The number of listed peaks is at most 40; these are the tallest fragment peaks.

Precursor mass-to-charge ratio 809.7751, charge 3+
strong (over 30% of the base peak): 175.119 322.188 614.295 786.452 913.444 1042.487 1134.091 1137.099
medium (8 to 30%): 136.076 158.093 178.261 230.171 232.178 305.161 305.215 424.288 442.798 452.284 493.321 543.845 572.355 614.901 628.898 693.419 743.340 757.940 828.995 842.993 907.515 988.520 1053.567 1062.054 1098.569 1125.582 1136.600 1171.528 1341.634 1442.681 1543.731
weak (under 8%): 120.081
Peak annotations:
m/z 175.119: y1 +R
m/z 322.188: y2 +F
m/z 614.295: y4 +YE
m/z 743.340: y5 +E
m/z 913.444: y7 +GI
m/z 1042.487: y8 +E
m/z 1171.528: y9 +E
m/z 1341.634: y11 +GL
m/z 1442.681: y12 +T
m/z 1543.731: y13 +T
m/z 988.520: y14²⁺ +K[+304.2071]
m/z 452.284: b1 +[+304.2071]-F
m/z 442.798: b2²⁺ +K[+304.2071]
m/z 493.321: b3²⁺ +T
m/z 543.845: b4²⁺ +T
m/z 572.355: b5²⁺ +G
m/z 628.898: b6²⁺ +L
m/z 693.419: b7²⁺ +E
m/z 757.940: b8²⁺ +E
m/z 786.452: b9²⁺ +G
m/z 842.993: b10²⁺ +I
m/z 907.515: b11²⁺ +E
m/z 1053.567: b13²⁺ +YE
m/z 158.093: y1-NH3
m/z 305.161: y2-NH3
m/z 424.288: a1
m/z 120.081: imm(F)
m/z 136.076: imm(Y)
m/z 305.215: cleaved tag
Leading candidate: [+304.2071]-FK[+304.2071]TTGLEEGIEYEFR
Certainty: 0.99
PTMs: a TMTpro tag on the N-terminus and a TMTpro tag on K2 | Backbone bonds with an ion: 13 of 14 | Protein: Titin (Ttn, A2ASS6) | Location: 24189-24203 | Species: Mus musculus | Measured neutral mass: 2426.303 Da

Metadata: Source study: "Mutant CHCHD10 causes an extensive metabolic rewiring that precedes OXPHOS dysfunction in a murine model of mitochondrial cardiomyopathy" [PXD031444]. Species: Mus musculus. Experimental condition: material: heart. Digested with trypsin. The instrument in this experiment was Orbitrap Fusion Lumos; ions were fragmented by HCD.